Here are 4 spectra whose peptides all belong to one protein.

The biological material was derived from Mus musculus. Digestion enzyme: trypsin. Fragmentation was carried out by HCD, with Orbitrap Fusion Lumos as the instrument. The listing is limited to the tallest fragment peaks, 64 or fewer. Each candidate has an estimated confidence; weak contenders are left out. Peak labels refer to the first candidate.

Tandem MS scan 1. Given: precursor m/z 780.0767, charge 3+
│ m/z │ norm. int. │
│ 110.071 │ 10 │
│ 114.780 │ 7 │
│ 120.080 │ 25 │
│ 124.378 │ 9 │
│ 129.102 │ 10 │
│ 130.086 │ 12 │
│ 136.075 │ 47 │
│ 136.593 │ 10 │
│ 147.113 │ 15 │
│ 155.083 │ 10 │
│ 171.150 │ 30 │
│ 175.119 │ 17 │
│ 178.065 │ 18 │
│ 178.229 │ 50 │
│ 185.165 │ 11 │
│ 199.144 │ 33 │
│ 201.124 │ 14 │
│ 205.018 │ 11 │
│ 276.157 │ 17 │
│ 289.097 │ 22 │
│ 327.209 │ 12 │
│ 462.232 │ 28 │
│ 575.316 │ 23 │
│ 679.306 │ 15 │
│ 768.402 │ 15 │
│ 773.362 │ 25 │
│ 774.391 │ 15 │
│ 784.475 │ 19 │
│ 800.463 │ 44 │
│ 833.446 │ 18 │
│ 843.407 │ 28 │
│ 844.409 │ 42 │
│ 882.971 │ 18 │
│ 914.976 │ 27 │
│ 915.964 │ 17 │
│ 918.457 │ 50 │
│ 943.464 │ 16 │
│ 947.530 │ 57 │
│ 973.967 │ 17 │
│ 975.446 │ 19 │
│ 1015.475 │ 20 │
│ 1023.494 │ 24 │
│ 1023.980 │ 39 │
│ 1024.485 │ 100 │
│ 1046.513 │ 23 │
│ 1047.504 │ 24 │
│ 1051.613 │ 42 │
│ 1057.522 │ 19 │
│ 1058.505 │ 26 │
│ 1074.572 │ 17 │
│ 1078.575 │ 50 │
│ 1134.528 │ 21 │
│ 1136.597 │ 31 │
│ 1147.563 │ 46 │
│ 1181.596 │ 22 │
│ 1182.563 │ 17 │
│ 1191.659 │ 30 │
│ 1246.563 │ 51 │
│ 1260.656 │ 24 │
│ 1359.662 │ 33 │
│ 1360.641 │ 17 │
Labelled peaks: 147.113 -> y1, 276.157 -> y2, 462.232 -> y3, 575.316 -> y4, 918.457 -> y7, 1046.513 -> y8, 1147.563 -> y9, 1260.656 -> y10, 327.209 -> b3, 784.475 -> b8, 947.530 -> b9, 1078.575 -> b10, 1191.659 -> b11, 768.402 -> b14^2, 129.102 -> y1-H2O, 130.086 -> y1-NH3, 120.080 -> b2-NH3^2, 774.391 -> parent-NH3^3, 136.075 -> immonium Y
Candidates, best first:
1. VRAVIGSTYMLTQDEVLWEK 0.99

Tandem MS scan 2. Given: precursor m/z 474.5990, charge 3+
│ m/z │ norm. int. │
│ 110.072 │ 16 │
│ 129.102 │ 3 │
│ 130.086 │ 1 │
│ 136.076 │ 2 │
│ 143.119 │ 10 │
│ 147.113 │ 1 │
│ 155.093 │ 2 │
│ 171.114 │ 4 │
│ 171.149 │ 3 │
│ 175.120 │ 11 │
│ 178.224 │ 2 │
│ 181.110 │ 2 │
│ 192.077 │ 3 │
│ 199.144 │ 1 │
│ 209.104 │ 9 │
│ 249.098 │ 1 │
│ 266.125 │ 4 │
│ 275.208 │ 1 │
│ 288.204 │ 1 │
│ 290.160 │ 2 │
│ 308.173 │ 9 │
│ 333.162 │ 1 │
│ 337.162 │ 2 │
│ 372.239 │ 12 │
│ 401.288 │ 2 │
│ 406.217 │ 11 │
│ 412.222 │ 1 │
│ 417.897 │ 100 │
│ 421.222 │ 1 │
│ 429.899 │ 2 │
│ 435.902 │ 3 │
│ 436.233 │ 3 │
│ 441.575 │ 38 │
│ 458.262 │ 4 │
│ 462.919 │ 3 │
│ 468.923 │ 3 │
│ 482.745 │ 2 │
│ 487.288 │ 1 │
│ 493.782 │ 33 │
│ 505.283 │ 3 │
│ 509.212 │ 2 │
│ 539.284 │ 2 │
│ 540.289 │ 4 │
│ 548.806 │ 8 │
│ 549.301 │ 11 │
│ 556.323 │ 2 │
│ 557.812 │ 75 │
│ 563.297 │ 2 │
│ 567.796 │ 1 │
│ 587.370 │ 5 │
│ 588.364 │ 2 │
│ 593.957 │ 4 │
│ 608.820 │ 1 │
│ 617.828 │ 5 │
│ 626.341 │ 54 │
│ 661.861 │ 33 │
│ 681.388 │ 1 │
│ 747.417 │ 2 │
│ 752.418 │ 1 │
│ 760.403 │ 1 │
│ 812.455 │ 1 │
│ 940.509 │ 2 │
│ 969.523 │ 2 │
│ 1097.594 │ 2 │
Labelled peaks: 175.120 -> y1, 288.204 -> y2, 401.288 -> y3, 587.370 -> y4, 372.239 -> y5^2, 458.262 -> y7^2, 493.782 -> y8^2, 557.812 -> y9^2, 626.341 -> y10^2, 417.897 -> y10^3, 661.861 -> y11^2, 441.575 -> y11^3, 171.114 -> b2, 308.173 -> b3, 436.233 -> b4, 567.796 -> b10^2, 969.523 -> y8-NH3, 1097.594 -> y9-NH3, 548.806 -> y9-H2O^2, 549.301 -> y9-NH3^2, 617.828 -> y10-NH3^2, 290.160 -> b3-H2O, 143.119 -> a2, 468.923 -> parent-NH3^3, 181.110 -> int(AH-CO), 209.104 -> int(AH), 266.125 -> int(HQ), 337.162 -> int(AHQ), 110.072 -> immonium H
Candidates, best first:
1. VAHQAGDRWLIR 0.99

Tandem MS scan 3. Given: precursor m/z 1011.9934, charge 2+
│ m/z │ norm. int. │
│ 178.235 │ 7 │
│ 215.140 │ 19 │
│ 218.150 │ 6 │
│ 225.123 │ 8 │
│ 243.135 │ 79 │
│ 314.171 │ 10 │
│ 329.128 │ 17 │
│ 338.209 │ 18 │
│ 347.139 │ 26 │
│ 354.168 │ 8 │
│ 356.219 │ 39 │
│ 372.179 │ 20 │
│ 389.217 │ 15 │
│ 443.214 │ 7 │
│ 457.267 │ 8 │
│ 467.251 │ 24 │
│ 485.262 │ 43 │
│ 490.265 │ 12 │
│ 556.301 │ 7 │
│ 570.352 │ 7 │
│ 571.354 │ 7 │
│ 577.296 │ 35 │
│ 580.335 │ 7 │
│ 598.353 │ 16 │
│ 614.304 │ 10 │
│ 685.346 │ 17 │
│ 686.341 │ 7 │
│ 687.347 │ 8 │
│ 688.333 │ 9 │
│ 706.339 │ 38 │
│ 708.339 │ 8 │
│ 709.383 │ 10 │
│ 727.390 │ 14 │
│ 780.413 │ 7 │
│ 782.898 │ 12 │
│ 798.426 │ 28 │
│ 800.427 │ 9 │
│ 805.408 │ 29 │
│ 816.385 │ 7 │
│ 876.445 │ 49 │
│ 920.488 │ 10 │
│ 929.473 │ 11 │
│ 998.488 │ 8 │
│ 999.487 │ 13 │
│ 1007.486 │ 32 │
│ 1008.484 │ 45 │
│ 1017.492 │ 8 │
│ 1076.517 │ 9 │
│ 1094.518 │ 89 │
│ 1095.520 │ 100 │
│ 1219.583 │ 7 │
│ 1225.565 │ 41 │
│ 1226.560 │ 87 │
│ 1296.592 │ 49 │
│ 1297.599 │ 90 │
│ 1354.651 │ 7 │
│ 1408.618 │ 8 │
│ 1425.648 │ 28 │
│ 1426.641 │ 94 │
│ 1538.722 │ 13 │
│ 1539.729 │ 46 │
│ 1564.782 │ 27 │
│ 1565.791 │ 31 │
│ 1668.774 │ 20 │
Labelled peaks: 218.150 -> y2, 389.217 -> y4, 490.265 -> y5, 577.296 -> y6, 706.339 -> y7, 805.408 -> y8, 876.445 -> y9, 1007.486 -> y10, 1094.518 -> y11, 1225.565 -> y12, 1296.592 -> y13, 1425.648 -> y14, 1538.722 -> y15, 243.135 -> b2, 356.219 -> b3, 485.262 -> b4, 598.353 -> b5, 727.390 -> b6, 798.426 -> b7, 929.473 -> b8, 688.333 -> y7-H2O, 1076.517 -> y11-H2O, 1408.618 -> y14-NH3, 225.123 -> b2-H2O, 338.209 -> b3-H2O, 467.251 -> b4-H2O, 580.335 -> b5-H2O, 709.383 -> b6-H2O, 780.413 -> b7-H2O, 998.488 -> b9-H2O, 215.140 -> a2, 457.267 -> a4, 570.352 -> a5, 314.171 -> int(LEA), 354.168 -> int(ELE-H2O), 372.179 -> int(ELE), 443.214 -> int(ELEA), 1095.520 -> y11 isotope
Candidates, best first:
1. ELLELEAMSMAVESTGNAK 0.99

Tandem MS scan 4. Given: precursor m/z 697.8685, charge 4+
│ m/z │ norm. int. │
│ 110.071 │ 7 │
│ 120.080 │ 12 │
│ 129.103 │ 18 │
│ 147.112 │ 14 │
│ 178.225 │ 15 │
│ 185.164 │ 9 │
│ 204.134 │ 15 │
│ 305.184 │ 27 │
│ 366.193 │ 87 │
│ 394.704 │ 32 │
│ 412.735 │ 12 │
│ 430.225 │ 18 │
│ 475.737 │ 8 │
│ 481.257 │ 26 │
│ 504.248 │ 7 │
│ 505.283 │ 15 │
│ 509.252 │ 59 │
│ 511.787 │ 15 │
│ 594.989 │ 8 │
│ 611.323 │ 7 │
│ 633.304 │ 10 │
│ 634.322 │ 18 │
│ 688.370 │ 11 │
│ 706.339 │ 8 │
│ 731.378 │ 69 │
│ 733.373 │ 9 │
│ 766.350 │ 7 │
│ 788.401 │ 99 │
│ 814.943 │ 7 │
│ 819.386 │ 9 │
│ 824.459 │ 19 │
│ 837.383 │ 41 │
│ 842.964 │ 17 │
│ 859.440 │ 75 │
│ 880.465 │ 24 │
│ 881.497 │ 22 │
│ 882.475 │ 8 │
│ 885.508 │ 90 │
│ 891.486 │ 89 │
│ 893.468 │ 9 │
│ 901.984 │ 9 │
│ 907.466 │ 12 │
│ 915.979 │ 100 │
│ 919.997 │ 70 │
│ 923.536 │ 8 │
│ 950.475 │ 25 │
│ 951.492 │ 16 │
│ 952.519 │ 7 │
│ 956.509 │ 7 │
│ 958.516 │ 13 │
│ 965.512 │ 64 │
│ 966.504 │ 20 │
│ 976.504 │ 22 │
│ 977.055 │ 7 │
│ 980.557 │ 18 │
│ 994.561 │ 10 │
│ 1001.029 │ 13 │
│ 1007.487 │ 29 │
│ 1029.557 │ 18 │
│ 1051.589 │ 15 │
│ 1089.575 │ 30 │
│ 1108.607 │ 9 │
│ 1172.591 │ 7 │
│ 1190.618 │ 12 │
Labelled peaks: 147.112 -> y1, 505.283 -> y4, 634.322 -> y5, 731.378 -> y6, 366.193 -> y6^2, 788.401 -> y7, 394.704 -> y7^2, 859.440 -> y8, 430.225 -> y8^2, 958.516 -> y9, 1029.557 -> y10, 842.964 -> y16^2, 891.486 -> y17^2, 919.997 -> y18^2, 766.350 -> b6, 837.383 -> b7, 950.475 -> b8, 475.737 -> b8^2, 1007.487 -> b9, 504.248 -> b9^2, 880.465 -> b16^2, 915.979 -> b17^2, 965.512 -> b18^2, 1001.029 -> b19^2, 129.103 -> y1-H2O, 882.475 -> y17-H2O^2, 819.386 -> b7-H2O, 907.466 -> b17-NH3^2, 956.509 -> b18-H2O^2, 120.080 -> immonium F
Candidates, best first:
1. FKEMTEALGPGTIRDLAVAGPEMQVK 0.99

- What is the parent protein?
  Major vault protein (Mvp, Q9EQK5).

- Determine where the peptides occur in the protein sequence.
  VAHQAGDRWLIR (349-360), VRAVIGSTYMLTQDEVLWEK (398-417), ELLELEAMSMAVESTGNAK (705-723), FKEMTEALGPGTIRDLAVAGPEMQVK (795-820).

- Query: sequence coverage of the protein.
  The peptides include 77 of the 861 residues of the protein (9%).